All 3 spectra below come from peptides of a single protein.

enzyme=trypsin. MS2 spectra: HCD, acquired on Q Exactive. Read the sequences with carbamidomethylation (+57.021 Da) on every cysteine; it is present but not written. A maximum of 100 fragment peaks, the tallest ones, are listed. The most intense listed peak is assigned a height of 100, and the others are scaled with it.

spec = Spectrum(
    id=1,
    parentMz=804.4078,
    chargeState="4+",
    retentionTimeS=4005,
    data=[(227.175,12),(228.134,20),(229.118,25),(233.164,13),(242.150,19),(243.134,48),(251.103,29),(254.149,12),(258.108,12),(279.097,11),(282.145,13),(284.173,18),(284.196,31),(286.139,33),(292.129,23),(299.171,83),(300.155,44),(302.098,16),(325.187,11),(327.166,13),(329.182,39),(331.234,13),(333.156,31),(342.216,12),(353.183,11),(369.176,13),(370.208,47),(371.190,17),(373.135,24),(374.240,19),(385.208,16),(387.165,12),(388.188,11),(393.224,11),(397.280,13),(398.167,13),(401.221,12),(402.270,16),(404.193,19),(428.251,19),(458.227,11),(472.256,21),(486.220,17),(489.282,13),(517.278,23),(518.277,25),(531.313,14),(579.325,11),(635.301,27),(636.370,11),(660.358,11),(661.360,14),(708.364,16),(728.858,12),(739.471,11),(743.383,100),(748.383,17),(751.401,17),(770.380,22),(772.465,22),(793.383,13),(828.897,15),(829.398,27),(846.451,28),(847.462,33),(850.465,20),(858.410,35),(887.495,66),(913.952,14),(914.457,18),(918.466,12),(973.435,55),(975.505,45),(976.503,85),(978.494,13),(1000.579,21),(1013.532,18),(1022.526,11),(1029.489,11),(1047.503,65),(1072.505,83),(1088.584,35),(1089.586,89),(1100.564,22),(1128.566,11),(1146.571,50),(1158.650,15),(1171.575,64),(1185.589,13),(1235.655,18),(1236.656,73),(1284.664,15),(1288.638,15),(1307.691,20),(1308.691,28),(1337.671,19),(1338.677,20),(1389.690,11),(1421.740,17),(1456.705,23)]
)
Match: LGIISDM(+15.99)TAEVLEGLAEGDIVVDDPQSFHK
Estimated confidence: very high
Fragment annotation:
743.38: y6
1072.51: y9
1047.50: b10
1171.58: y10
973.44: y8
1146.57: b11
300.16: int(AEV)
858.41: y7
286.14: int(GDI)
284.20: b3
829.40: y15^2+ M+1
518.28: y4
373.14: int(AEGD)
1456.71: y13
242.15: int(GLA)
284.17: y2
914.46: y17^2+ M+1
371.19: int(EGLA)
302.10: int(EGD)
385.21: int(GDIV)
828.90: y15^2+
1284.66: y11
913.95: y17^2+
282.15: int(AEV-H2O)
793.38: y14^2+
397.28: b4
918.47: b9
258.11: int(AEG)
728.86: y13^2+
1128.57: b11-H2O
1029.49: b10-H2O
Looks chimeric with: TNLVVLVGEVTSTSYVDYVGVAK (3+, m/z 805.10): b3 329.18, y4 374.24, b4 428.25, y6 636.37, b7 739.47, y7 751.40, y8 850.47, y9 1013.53, y10 1100.56, y12 1288.64, y13 1389.69

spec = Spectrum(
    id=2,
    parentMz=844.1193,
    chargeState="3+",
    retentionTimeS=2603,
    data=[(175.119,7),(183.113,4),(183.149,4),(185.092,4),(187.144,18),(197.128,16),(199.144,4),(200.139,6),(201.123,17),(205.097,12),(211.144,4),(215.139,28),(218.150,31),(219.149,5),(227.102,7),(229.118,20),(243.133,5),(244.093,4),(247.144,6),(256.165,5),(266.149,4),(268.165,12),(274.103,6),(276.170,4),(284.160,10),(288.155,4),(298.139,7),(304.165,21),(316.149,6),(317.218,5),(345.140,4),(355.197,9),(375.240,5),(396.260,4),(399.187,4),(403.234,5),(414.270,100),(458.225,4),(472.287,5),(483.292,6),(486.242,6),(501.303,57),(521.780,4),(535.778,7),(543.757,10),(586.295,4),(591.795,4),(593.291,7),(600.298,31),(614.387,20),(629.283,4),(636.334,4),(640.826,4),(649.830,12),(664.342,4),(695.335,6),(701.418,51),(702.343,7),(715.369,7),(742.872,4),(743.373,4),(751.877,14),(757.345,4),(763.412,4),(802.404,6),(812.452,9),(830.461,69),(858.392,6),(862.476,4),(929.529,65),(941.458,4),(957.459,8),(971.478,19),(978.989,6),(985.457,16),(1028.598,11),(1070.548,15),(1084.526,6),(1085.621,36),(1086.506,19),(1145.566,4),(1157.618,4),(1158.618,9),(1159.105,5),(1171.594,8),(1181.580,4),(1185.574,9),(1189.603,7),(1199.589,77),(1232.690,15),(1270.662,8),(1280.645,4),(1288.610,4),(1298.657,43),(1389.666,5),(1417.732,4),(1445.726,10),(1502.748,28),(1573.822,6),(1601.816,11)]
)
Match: ITGDAIREDVEVFGVVESISPVAK
Estimated confidence: very high
Fragment annotation:
414.27: y4
1199.59: b11
830.46: y8
929.53: y9
501.30: y5
701.42: y7
1298.66: b12
1085.62: y11
218.15: y2
600.30: b11^2+
1502.75: b14
215.14: b2
304.17: int(VFG)
614.39: y6
229.12: int(VE)
971.48: b9
187.14: a2
201.12: y2-NH3
197.13: b2-H2O
1232.69: y12
1070.55: b10
751.88: b14^2+
268.17: int(PVA)
205.10: int(FG)
649.83: b12^2+
1601.82: b15
1028.60: y10
284.16: int(SPV)
1445.73: b13
812.45: y8-H2O
355.20: int(SPVA)
1270.66: a12
1171.59: a11
535.78: b10^2+
298.14: int(VES-H2O)
1573.82: a15
486.24: b9^2+
274.10: int(TGD)
483.29: y5-H2O
316.15: int(VES)
247.14: int(VF)
200.14: y2-H2O
219.15: int(VF-CO)
403.23: int(VFGV)
317.22: y3
256.17: int(GVV)
743.37: b14-H2O^2+ M+1
1417.73: a13
640.83: b12-H2O^2+
185.09: int(SP)
345.14: int(TGDA)
288.16: int(SIS)
396.26: y4-H2O
742.87: b14-H2O^2+
458.23: b5
266.15: int(SPV-H2O)
244.09: int(GDA)
199.14: int(VV)
1181.58: b11-H2O
1280.65: b12-H2O

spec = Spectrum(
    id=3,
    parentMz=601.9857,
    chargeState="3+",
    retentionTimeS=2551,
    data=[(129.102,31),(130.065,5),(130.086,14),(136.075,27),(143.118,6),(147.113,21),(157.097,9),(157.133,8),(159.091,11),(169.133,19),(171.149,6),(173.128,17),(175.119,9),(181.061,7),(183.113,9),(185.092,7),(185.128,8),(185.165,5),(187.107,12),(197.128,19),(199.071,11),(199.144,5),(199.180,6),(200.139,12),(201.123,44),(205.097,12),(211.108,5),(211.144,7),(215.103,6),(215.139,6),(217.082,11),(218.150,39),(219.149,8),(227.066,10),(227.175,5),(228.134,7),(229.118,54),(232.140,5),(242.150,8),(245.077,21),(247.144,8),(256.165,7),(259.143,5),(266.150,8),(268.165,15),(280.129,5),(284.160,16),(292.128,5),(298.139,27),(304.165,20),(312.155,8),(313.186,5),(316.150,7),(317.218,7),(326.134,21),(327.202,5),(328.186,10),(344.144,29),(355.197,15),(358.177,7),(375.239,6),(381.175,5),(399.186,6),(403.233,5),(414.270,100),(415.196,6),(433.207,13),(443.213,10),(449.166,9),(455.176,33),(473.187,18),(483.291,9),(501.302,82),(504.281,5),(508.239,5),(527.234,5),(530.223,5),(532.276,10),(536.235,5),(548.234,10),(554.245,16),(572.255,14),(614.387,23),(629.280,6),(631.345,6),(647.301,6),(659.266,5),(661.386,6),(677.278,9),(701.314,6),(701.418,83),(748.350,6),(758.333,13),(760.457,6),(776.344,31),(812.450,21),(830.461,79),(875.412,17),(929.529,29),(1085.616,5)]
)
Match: EDVEVFGVVESISPVAK
Estimated confidence: very high
Fragment annotation:
414.27: y4
701.42: y7
501.30: y5
830.46: y8
229.12: int(VE)
201.12: y2-NH3
218.15: y2
455.18: b4-H2O
129.10: y1-H2O
776.34: b7
929.53: y9
344.14: b3
614.39: y6
245.08: b2
326.13: b3-H2O
812.45: y8-H2O
147.11: y1
304.17: int(VFG)
197.13: int(PV)
169.13: int(PV-CO)
473.19: b4
875.41: b8
284.16: int(SPV)
554.25: b5-H2O
355.20: int(SPVA)
268.17: int(PVA)
572.26: b5
130.09: y1-NH3
433.21: int(EVFG)
758.33: b7-H2O
200.14: y2-H2O
205.10: int(FG)
187.11: int(DV-CO)
217.08: a2
227.07: b2-H2O
443.21: int(DVEV)
328.19: int(VEV)
483.29: y5-H2O
157.10: int(GV)
242.15: y5-H2O^2+
247.14: int(VF)
266.15: int(SPV-H2O)
219.15: int(VF-CO)
185.09: int(SP)
317.22: y3
316.15: a3
256.17: int(GVV)
748.35: a7
171.15: int(VV-CO)
215.10: int(DV)
701.31: b6-H2O
403.23: int(VFGV)
199.14: int(VV)
211.11: int(VE-H2O)
1085.62: y11

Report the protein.
Efflux transporter, RND family, MFP subunit (Cthe_1762, A3DGA4, Acetivibrio thermocellus).

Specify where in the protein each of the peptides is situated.
ITGDAIREDVEVFGVVESISPVAK (282-305), EDVEVFGVVESISPVAK (289-305), LGIISDMTAEVLEGLAEGDIVVDDPQSFHK (383-412).

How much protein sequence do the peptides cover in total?
Of 421 residues, they cover 54 (13%).